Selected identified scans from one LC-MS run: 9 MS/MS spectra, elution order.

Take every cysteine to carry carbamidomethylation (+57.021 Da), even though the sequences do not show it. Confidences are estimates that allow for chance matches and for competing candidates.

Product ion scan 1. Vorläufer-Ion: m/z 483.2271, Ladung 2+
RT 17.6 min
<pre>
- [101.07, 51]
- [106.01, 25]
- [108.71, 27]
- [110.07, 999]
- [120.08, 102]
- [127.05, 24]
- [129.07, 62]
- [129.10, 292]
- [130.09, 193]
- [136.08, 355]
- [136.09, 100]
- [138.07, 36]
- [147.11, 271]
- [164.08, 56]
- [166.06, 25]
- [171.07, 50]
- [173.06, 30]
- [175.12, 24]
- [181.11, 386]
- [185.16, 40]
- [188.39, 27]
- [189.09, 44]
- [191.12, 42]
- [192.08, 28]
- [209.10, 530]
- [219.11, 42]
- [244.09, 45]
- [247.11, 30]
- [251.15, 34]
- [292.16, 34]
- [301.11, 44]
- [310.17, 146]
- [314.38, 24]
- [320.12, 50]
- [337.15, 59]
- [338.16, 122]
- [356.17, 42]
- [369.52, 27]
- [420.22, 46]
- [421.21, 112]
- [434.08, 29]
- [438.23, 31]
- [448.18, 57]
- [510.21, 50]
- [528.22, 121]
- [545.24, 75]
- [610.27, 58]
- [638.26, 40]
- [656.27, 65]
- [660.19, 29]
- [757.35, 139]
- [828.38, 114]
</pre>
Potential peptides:
- HAFGDQYK - 0.99
Chemical formula: C44H60N12O13
Monoisotopic mass: 964.4403 Da
Protein: Isocitrate dehydrogenase [NADP] (DASC09_058140, A0AAV5QV52)
Neutral mass: 964.440 Da
Ions assigned: 101.07 is imm. Q; 110.07 is imm. H; 120.08 is imm. F; 129.10 is y1-H2O; 130.09 is y1-NH3; 136.08 is imm. Y; 147.11 is y1; 173.06 is int GD; 181.11 is a2; 191.12 is int AF-CO; 209.10 is b2; 219.11 is int AF; 244.09 is int DQ; 292.16 is y2-H2O; 301.11 is int GDQ; 310.17 is y2; 320.12 is b6-NH3 2+; 338.16 is b3-H2O; 356.17 is b3; 421.21 is y3-NH3; 438.23 is y3; 448.18 is int FGDQ; 510.21 is b5-H2O; 528.22 is b5; 610.27 is y5; 638.26 is b6-H2O; 656.27 is b6; 757.35 is y6; 828.38 is y7

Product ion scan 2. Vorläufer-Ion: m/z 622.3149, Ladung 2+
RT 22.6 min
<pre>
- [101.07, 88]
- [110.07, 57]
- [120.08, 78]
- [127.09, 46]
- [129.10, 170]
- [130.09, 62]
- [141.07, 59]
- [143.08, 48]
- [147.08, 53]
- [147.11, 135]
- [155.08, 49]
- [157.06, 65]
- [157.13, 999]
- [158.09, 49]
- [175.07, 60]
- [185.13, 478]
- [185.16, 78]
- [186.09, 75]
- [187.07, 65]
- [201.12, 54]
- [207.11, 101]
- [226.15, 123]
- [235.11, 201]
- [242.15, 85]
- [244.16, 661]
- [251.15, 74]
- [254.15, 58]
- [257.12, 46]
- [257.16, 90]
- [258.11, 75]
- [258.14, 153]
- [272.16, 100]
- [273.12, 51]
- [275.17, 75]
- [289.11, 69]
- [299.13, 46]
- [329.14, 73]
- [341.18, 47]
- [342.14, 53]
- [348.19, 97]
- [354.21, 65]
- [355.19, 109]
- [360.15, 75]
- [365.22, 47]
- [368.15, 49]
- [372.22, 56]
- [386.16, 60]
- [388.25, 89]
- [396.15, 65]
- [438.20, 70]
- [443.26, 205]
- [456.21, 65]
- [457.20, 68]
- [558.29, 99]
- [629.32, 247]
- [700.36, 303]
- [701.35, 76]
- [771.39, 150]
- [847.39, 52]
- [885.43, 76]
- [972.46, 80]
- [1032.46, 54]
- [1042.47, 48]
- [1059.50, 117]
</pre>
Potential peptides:
- ALSSNAAADAQPK - 0.99
Chemical formula: C51H86N16O20
Monoisotopic mass: 1242.6204 Da
Neutral mass: 1242.615 Da
Ions assigned: 101.07 is imm. Q; 129.10 is y1-H2O; 130.09 is y1-NH3; 143.08 is int AA; 147.08 is int SS-CO; 147.11 is y1; 157.06 is int SS-H2O; 157.13 is a2; 158.09 is int NA-CO; 175.07 is int SS; 185.13 is b2; 186.09 is int NA; 187.07 is int AD; 201.12 is int LS; 226.15 is y2-H2O; 244.16 is y2; 254.15 is b3-H2O; 257.12 is int NAA; 258.11 is int AAD; 272.16 is b3; 273.12 is int SNA; 289.11 is int SSN; 329.14 is int AAAD; 341.18 is b4-H2O; 354.21 is y3-H2O; 355.19 is y3-NH3; 360.15 is int SSNA; 372.22 is y3; 386.16 is int ADAQ; 443.26 is y4; 456.21 is b5-NH3; 558.29 is y5; 629.32 is y6; 700.36 is y7; 771.39 is y8; 885.43 is y9; 972.46 is y10; 1042.47 is y11-NH3; 1059.50 is y11

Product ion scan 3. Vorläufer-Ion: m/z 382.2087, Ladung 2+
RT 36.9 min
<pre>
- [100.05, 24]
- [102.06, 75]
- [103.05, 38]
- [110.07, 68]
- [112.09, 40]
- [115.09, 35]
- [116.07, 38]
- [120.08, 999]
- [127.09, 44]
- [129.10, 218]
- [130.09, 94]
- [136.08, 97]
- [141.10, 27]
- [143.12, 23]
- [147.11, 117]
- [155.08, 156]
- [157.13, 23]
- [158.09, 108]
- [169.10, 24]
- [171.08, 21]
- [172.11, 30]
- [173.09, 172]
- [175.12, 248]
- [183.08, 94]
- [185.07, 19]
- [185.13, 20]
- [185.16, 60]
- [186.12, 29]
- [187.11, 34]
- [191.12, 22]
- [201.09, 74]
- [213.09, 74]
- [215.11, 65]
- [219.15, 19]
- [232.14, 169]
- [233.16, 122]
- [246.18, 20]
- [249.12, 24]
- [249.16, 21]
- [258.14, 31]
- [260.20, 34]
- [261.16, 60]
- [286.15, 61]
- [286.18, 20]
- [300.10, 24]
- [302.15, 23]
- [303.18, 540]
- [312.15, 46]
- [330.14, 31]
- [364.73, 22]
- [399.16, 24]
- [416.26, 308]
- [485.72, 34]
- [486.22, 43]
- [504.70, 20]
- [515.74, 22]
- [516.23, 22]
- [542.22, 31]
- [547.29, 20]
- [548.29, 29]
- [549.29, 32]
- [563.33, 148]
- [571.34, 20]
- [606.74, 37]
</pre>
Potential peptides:
- EAFLAGR - 0.99
Chemical formula: C34H54N10O10
Monoisotopic mass: 762.4024 Da
Neutral mass: 762.403 Da
Ions assigned: 102.06 is a1; 112.09 is imm. R-NH3; 120.08 is imm. F; 157.13 is int LA-CO; 158.09 is y1-NH3; 173.09 is a2; 175.12 is y1; 183.08 is b2-H2O; 185.13 is int LA; 201.09 is b2; 215.11 is y2-NH3; 232.14 is y2; 233.16 is int FL-CO; 261.16 is int FL; 286.15 is y3-NH3; 303.18 is y3; 330.14 is b3-H2O; 416.26 is y4; 563.33 is y5

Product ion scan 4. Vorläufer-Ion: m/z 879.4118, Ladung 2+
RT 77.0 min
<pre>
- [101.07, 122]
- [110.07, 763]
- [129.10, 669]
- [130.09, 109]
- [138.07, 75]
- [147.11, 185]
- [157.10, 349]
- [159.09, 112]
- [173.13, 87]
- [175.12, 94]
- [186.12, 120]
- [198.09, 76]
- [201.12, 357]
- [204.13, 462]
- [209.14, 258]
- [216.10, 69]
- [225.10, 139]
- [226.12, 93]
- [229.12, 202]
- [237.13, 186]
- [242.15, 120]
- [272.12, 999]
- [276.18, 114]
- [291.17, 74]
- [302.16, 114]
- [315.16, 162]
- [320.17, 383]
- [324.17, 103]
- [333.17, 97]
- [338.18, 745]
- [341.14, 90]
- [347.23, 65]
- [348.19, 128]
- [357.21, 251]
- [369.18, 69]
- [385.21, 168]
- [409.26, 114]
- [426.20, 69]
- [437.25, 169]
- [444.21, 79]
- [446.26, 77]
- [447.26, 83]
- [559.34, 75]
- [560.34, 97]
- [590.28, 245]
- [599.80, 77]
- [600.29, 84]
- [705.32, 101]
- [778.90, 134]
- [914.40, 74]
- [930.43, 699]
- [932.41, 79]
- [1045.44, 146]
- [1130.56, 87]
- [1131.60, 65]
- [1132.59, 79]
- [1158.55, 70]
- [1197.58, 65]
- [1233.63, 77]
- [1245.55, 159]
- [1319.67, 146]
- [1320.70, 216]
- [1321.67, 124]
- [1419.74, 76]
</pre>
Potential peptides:
- GVDLQSLDPQDNQGSGK - 0.99
Chemical formula: C71H116N22O30
Monoisotopic mass: 1756.8228 Da
Neutral mass: 1756.809 Da
Ions assigned: 101.07 is imm. Q; 129.10 is a2; 130.09 is y1-NH3; 147.11 is y1; 157.10 is b2; 186.12 is y2-H2O; 204.13 is y2; 272.12 is b3; 291.17 is y3; 341.14 is int DPQ; 348.19 is y4; 357.21 is a4; 385.21 is b4; 444.21 is int DLQS; 590.28 is y6; 600.29 is b6; 705.32 is y7; 930.43 is y9; 1045.44 is y10; 1158.55 is y11; 1245.55 is y12

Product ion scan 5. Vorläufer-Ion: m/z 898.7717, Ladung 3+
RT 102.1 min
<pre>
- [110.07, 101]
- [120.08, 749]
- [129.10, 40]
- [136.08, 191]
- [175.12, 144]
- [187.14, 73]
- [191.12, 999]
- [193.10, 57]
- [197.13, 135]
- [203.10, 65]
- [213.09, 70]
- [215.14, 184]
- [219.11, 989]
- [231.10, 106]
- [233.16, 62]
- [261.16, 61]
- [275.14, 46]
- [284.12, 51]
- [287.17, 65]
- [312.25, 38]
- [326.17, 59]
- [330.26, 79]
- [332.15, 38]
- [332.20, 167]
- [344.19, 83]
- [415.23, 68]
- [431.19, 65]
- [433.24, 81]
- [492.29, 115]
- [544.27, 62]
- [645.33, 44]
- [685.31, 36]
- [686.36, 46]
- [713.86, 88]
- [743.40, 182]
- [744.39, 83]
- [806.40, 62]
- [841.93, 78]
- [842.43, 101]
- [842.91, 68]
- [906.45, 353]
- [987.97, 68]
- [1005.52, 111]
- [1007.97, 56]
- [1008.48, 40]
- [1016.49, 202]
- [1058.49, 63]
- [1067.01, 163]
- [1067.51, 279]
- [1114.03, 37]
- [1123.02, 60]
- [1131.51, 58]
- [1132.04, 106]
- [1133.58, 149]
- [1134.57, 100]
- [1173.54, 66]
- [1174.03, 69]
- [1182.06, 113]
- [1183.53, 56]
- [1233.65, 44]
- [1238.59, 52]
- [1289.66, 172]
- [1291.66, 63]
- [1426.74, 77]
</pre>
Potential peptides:
- AFLTETGYEAANHGVQVYGGHGFIR - 0.99
Chemical formula: C122H176N34O36
Monoisotopic mass: 2693.2986 Da
Neutral mass: 2693.293 Da
Ions assigned: 110.07 is imm. H; 120.08 is imm. F; 136.08 is imm. Y; 175.12 is y1; 187.14 is int LT-CO; 191.12 is a2; 197.13 is int LT-H2O; 203.10 is int TE-CO; 213.09 is int TE-H2O; 215.14 is int LT; 219.11 is b2; 231.10 is int TE; 233.16 is int FL-CO; 261.16 is int FL; 332.20 is b3; 415.23 is b4-H2O; 433.24 is b4; 492.29 is y4; 544.27 is b5-H2O; 645.33 is b6-H2O; 686.36 is y6; 713.86 is y13 2+; 743.40 is y7; 806.40 is y15 2+; 841.93 is y16 2+; 842.43 is y16 2+ isotope; 906.45 is y8; 987.97 is y18 2+; 1005.52 is y9; 1007.97 is y19-NH3 2+; 1016.49 is y19 2+; 1058.49 is y20-NH3 2+; 1067.01 is y20 2+; 1067.51 is y20 2+ isotope; 1123.02 is y21-NH3 2+; 1133.58 is y10; 1173.54 is y22-NH3 2+; 1182.06 is y22 2+; 1238.59 is y23 2+; 1289.66 is y12; 1426.74 is y13

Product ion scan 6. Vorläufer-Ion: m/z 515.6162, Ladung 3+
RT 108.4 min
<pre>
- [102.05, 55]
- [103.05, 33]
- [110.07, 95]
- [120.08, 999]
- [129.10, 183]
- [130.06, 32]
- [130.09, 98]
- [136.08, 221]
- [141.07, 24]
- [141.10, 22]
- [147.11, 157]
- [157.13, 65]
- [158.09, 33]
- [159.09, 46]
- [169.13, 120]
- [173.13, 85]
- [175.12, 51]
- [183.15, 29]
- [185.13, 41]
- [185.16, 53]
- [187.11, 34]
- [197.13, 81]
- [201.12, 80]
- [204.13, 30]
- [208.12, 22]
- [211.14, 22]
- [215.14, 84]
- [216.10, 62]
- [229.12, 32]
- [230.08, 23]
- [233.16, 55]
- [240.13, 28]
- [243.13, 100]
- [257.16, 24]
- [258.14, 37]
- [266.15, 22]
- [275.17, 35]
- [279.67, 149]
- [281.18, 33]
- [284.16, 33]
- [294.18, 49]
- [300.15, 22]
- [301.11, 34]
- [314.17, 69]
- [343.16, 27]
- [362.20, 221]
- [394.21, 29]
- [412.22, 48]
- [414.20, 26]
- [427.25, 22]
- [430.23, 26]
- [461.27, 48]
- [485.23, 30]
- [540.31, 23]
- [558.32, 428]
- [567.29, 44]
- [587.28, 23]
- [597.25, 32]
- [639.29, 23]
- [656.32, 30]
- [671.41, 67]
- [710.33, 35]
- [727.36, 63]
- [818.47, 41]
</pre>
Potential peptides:
- LEALDNAFLPVSQK - 0.99
Chemical formula: C70H113N17O22
Monoisotopic mass: 1543.8246 Da
Neutral mass: 1543.827 Da
Ions assigned: 102.05 is imm. E; 120.08 is imm. F; 129.10 is y1-H2O; 130.09 is y1-NH3; 147.11 is y1; 157.13 is int AL-CO; 169.13 is int PV-CO; 183.15 is int LP-CO; 185.13 is int AL; 187.11 is int VS; 197.13 is int PV; 201.12 is int LD-CO; 211.14 is int LP; 215.14 is a2; 216.10 is int SQ; 229.12 is int LD; 230.08 is int DN; 243.13 is b2; 257.16 is y2-H2O; 258.14 is y2-NH3; 266.15 is int PVS-H2O; 275.17 is y2; 279.67 is y5 2+; 284.16 is int PVS; 300.15 is int ALD; 301.11 is int DNA; 314.17 is b3; 343.16 is int LDN; 362.20 is y3; 412.22 is int PVSQ; 414.20 is int ALDN; 427.25 is b4; 461.27 is y4; 540.31 is y5-H2O; 558.32 is y5; 639.29 is b6-NH3; 656.32 is b6; 671.41 is y6; 710.33 is b7-NH3; 727.36 is b7

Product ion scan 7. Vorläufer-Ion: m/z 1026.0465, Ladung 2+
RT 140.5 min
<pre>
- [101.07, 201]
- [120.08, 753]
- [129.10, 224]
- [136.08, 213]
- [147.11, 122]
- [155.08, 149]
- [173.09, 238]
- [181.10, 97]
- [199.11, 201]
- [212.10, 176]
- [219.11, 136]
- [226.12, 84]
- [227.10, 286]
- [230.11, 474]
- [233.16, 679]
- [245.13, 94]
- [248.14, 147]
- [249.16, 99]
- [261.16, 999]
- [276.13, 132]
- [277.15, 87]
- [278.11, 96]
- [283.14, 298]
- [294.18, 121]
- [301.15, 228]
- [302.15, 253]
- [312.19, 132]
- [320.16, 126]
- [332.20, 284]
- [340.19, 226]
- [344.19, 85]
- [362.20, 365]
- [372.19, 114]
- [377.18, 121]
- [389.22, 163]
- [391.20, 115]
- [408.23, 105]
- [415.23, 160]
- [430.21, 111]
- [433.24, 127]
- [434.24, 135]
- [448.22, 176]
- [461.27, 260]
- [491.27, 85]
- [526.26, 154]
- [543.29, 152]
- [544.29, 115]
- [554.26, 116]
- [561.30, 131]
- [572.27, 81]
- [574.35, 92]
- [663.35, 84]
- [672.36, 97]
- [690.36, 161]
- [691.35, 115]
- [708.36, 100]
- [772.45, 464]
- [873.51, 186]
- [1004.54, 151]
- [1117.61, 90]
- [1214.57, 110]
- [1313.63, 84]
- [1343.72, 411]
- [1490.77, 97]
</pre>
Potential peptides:
- LFATQFPELMTPTIVTNK - 0.98
Chemical formula: C95H151N21O27S
Monoisotopic mass: 2050.0809 Da
Neutral mass: 2050.078 Da
Ions assigned: 101.07 is imm. Q; 120.08 is imm. F; 129.10 is y1-H2O; 147.11 is y1; 155.08 is int AT-H2O; 173.09 is int AT; 181.10 is int TP-H2O; 199.11 is int TP; 212.10 is int TQ-H2O; 219.11 is int FA; 227.10 is int PE; 230.11 is int TQ; 233.16 is a2; 245.13 is int FP; 248.14 is int QF-CO; 261.16 is b2; 276.13 is int QF; 283.14 is int ATQ-H2O; 294.18 is int PTI-H2O; 301.15 is int ATQ; 302.15 is int FAT-H2O; 312.19 is int PTI; 320.16 is int FAT; 332.20 is b3; 340.19 is int PEL; 344.19 is y3-H2O; 362.20 is y3; 377.18 is int TQF; 415.23 is b4-H2O; 433.24 is b4; 448.22 is int FATQ; 461.27 is y4; 543.29 is b5-H2O; 561.30 is b5; 572.27 is int PELMT; 574.35 is y5; 663.35 is y12-H2O 2+; 672.36 is y12 2+; 690.36 is b6-H2O; 708.36 is b6; 772.45 is y7; 873.51 is y8; 1004.54 is y9; 1117.61 is y10; 1343.72 is y12; 1490.77 is y13

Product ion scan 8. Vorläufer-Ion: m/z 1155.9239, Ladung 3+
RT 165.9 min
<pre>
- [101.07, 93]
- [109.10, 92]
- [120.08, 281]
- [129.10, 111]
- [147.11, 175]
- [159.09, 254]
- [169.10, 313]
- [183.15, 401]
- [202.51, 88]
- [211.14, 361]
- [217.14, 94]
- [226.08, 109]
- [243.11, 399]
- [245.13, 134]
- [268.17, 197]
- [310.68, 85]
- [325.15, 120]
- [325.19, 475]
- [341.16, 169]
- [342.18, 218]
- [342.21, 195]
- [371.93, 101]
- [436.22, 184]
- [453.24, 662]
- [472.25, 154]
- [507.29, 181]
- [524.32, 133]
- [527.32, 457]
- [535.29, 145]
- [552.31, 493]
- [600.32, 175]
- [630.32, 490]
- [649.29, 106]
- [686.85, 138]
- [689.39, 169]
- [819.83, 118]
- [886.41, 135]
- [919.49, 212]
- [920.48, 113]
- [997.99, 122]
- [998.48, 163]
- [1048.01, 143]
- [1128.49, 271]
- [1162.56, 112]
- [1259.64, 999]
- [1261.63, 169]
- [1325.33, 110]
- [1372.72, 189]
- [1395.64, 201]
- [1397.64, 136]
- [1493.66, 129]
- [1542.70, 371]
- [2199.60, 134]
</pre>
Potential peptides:
- VFDSTAQHGGQPAVFPLNQVIPGWTEGLQLMK - 0.90
Chemical formula: C158H241N41O45S
Monoisotopic mass: 3464.7551 Da
Neutral mass: 3464.750 Da
Ions assigned: 101.07 is imm. Q; 120.08 is imm. F; 129.10 is y1-H2O; 147.11 is y1; 159.09 is imm. W; 243.11 is int GGQ; 268.17 is int PAV; 325.19 is int PLN; 341.16 is int PGW; 342.18 is int NQV; 453.24 is int PLNQ; 472.25 is int FPLN; 552.31 is int PLNQV; 630.32 is y11 2+; 689.39 is y6; 886.41 is b8; 919.49 is y8; 997.99 is b19 2+; 1128.49 is b11; 1259.64 is y11; 1372.72 is y12; 1395.64 is b14

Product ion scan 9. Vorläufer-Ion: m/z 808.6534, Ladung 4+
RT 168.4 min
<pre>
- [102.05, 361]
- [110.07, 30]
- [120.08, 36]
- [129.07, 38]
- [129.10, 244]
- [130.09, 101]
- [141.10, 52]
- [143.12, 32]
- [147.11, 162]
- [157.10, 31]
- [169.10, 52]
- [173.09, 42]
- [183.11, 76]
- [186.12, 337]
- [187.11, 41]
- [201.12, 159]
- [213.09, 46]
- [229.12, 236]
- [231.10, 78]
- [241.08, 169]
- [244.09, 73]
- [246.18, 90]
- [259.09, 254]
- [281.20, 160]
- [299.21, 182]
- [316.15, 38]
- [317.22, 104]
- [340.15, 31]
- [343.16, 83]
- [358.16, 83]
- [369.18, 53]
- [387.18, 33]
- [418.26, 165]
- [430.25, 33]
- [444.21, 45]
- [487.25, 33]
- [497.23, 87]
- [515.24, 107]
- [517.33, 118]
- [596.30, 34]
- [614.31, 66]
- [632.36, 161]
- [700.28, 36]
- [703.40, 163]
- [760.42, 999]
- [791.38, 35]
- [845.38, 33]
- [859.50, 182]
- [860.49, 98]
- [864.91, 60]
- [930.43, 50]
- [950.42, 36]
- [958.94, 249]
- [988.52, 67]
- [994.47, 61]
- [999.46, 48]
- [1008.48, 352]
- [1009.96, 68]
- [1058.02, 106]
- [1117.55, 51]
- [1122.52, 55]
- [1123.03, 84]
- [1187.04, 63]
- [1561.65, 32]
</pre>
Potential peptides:
- GKIPATEEGDIFGHEFMGVVEEVGADVTAVK - 0.99
Chemical formula: C143H223N35O48S
Monoisotopic mass: 3230.5805 Da
Neutral mass: 3230.584 Da
Ions assigned: 102.05 is imm. E; 110.07 is imm. H; 120.08 is imm. F; 129.07 is int GA; 129.10 is y1-H2O; 130.09 is y1-NH3; 141.10 is b3-H2O 2+; 147.11 is y1; 157.10 is int GV; 169.10 is b2-NH3; 173.09 is int AT; 186.12 is b2; 201.12 is y4-NH3 2+; 213.09 is int TE-H2O; 229.12 is int DI; 231.10 is int TE; 241.08 is int EE-H2O; 244.09 is int GAD; 246.18 is y2; 259.09 is int EE; 281.20 is b3-H2O; 299.21 is b3; 316.15 is int DVT; 317.22 is y3; 340.15 is int VEE-H2O; 343.16 is int VGAD; 358.16 is int VEE; 387.18 is int ADVT; 418.26 is y4; 430.25 is y9 2+; 517.33 is y5; 632.36 is y6; 703.40 is y7; 760.42 is y8; 791.38 is b15 2+; 864.91 is b16 2+; 930.43 is b17 2+; 950.42 is b18-NH3 2+; 958.94 is b18 2+; 988.52 is y10; 999.46 is b19-H2O 2+; 1008.48 is b19 2+; 1058.02 is b20 2+; 1122.52 is b21 2+; 1187.04 is b22 2+

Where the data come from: Proteins were cut into peptides with trypsin. The instrument was Q Exactive, and the fragmentation method was HCD.